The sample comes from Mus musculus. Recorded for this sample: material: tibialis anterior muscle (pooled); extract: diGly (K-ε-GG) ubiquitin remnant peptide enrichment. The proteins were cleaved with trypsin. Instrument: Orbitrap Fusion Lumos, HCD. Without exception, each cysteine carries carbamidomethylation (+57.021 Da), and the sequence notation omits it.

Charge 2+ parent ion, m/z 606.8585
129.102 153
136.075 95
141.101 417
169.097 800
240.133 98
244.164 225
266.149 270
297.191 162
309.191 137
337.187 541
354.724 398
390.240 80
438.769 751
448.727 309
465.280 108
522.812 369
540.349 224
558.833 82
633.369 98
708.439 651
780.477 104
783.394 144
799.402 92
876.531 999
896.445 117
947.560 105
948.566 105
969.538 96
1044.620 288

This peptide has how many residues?
A total of 13 residues.

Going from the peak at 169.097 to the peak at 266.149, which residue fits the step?
Gap of 97.052 observed, consistent with residue mass 97.053 for proline (P).

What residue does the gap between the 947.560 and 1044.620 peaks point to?
Here the gap is 97.060, a match for proline (P) with its residue mass of 97.053.

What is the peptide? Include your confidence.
{"PAPAPAPAPAKPK": "confident"}

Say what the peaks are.
129.102 [y1-H2O], 141.101 [a2], 169.097 [b2], 240.133 [int(APA)], 244.164 [y2], 266.149 [b3], 297.191 [int(PAK)], 309.191 [a4], 337.187 [b4], 354.724 [y7^2], 390.240 [y8^2], 438.769 [y9^2], 465.280 [int(PAPAK)], 522.812 [y11^2], 540.349 [y5], 708.439 [y7], 876.531 [y9], 947.560 [y10], 948.566 [y10 isotope], 969.538 [b11], 1044.620 [y11]